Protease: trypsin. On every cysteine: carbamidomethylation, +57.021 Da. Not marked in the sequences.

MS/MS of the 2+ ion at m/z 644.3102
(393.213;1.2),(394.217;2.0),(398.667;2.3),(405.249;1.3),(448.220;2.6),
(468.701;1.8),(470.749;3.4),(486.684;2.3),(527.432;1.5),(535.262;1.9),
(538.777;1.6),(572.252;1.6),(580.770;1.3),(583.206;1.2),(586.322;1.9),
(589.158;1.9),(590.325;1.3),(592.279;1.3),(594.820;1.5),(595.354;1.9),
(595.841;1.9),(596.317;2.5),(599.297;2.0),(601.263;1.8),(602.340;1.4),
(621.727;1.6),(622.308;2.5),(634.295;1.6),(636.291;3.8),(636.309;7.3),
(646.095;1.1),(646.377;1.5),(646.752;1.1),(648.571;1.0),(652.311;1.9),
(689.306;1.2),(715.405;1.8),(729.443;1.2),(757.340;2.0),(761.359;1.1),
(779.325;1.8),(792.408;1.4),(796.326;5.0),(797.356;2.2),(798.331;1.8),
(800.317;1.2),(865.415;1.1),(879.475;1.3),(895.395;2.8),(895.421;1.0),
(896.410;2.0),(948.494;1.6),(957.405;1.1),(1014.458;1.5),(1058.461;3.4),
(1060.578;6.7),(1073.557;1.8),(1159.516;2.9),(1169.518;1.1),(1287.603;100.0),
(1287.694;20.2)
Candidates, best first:
1. KTYVCTSCLR (prob. 0.90)
Elemental formula: C53H90N16O17S2
Calculated mass: 1286.6111 Da
Precursor mass error: -4.1 ppm
Share of listed intensity explained: 55%
Precursor neutral mass: 1286.606 Da
Residues the ladder does not order: S7-R10
Fragment assignments: precursor (1287.60), y5 (636.31), y6 (796.33), y8 (1058.46), y9 (1159.52), y6^2 (398.67), y4 (535.26), b5 (652.31), y6-NH3 (779.33), b5-H2O (634.30), b3 (393.21), y7 (895.42)